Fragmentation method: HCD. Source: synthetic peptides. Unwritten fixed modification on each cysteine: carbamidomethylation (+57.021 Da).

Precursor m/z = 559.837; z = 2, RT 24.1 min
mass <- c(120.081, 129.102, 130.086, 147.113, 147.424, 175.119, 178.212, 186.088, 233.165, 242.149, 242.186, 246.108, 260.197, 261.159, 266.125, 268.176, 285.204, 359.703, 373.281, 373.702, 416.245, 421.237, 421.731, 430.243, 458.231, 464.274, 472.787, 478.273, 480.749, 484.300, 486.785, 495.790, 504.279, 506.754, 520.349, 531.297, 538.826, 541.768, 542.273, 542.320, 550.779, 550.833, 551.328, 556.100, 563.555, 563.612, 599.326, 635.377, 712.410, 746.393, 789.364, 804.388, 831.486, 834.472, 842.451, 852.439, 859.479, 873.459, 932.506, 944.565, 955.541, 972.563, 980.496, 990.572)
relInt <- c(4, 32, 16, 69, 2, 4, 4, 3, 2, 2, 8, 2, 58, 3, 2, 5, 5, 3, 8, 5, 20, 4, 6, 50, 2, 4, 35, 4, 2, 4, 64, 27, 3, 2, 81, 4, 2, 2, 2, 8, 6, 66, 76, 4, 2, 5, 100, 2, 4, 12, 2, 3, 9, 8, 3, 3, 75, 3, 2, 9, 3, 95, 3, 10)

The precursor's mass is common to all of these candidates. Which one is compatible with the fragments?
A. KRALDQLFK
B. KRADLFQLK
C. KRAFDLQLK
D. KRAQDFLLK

Candidate D.

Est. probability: 0.99
Fragment annotation:
- F immonium, 120.081
- y1-H2O, 129.102
- y1-NH3, 130.086
- y1, 147.113
- internal FL-CO, 233.165
- y2-H2O, 242.186
- y2, 260.197
- internal FL, 261.159
- b2-NH3, 268.176
- b2, 285.204
- y3, 373.281
- b6++, 373.702
- b7-H2O++, 421.237
- b7-NH3++, 421.731
- b7++, 430.243
- b8-NH3++, 478.273
- b4, 484.300
- b8++, 486.785
- y8++, 495.790
- y4, 520.349
- precursor-H2O++, 550.833
- precursor-NH3++, 551.328
- b5, 599.326
- y5, 635.377
- b6, 746.393
- a7, 831.486
- y7, 834.472
- b7-NH3, 842.451
- b7, 859.479
- a8, 944.565
- b8-NH3, 955.541
- b8, 972.563
- y8, 990.572